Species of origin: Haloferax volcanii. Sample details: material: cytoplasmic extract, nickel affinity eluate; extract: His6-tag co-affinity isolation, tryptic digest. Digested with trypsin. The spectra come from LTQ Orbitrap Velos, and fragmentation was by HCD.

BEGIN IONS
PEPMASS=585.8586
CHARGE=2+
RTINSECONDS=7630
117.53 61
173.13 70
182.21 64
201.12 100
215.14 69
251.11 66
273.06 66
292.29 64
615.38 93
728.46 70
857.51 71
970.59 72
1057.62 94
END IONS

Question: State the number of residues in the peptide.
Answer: A total of 10 residues.

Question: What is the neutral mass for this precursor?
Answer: Mass (neutral) 1169.703 Da, computed as (m/z − 1.00728) × 2.

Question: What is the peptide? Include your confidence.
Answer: {"ISLELVDLLR": 0.99}

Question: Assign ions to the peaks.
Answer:
201.12: b2
1057.62: y9
615.38: y5
970.59: y8
857.51: y7
173.13: a2
728.46: y6

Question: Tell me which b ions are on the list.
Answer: b2.